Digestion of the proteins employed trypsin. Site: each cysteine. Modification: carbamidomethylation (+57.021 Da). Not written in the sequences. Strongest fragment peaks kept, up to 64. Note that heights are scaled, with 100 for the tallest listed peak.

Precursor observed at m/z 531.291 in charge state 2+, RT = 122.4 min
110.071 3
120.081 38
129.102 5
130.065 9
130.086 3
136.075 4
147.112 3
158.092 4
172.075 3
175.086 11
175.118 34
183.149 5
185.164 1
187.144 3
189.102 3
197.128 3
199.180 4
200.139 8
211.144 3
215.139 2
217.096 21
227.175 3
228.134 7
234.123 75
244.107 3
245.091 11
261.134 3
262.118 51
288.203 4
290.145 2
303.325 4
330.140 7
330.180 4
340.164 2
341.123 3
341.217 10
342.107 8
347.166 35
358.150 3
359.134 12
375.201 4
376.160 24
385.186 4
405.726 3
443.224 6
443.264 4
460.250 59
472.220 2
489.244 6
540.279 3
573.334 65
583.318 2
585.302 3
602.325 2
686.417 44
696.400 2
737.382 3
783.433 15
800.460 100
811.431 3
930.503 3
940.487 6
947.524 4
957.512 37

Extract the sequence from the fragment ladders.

Precursor: m/z 531.291; charge: 2+; neutral mass: 1060.567 Da.

Stepping through the y ions from the C-terminus, beginning from water plus a proton (19.018):
y1 175.118: +156.100 = R
y2 290.145: +115.027 = D
y3 347.166: +57.021 = G
y4 460.250: +113.084 = L/I
y5 573.334: +113.084 = L/I
y6 686.417: +113.083 = L/I
y7 800.460: +114.043 = N
y8 947.524: +147.064 = F
Taking the last y ion from MH+ leaves 114.05 = N

b ions in order from the N-terminus, measured from a proton (1.007):
b2 262.118: +261.111 = a gap that fits F + N (order open)
b3 376.160: +114.042 = N
b4 489.244: +113.084 = L/I
b5 602.325: +113.081 = L/I

The matching sequence is NFNLLIGDR, which has a calculated mass of 1060.567 Da. The mass differences alone cannot distinguish L from I.

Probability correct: 99%
Matched peaks:
m/z 800.460: y7+
m/z 234.123: a2+
m/z 573.334: y5+
m/z 460.250: y4+
m/z 262.118: b2+
m/z 686.417: y6+
m/z 120.081: F immonium
m/z 347.166: y3+
m/z 175.118: y1+
m/z 376.160: b3+
m/z 783.433: y7-NH3+
m/z 359.134: b3-NH3+
m/z 245.091: b2-NH3+
m/z 341.217: internal NLL
m/z 200.139: internal NL-CO
m/z 330.140: y3-NH3+
m/z 228.134: internal NL
m/z 443.224: y4-NH3+
m/z 489.244: b4+
m/z 375.201: internal FNL
m/z 158.092: y1-NH3+
m/z 199.180: internal LL-CO
m/z 947.524: y8+
m/z 227.175: internal LL
m/z 358.150: b3-H2O+
m/z 244.107: b2-H2O+
m/z 585.302: b5-NH3+
m/z 930.503: y8-NH3+
m/z 290.145: y2+
m/z 472.220: b4-NH3+
m/z 602.325: b5+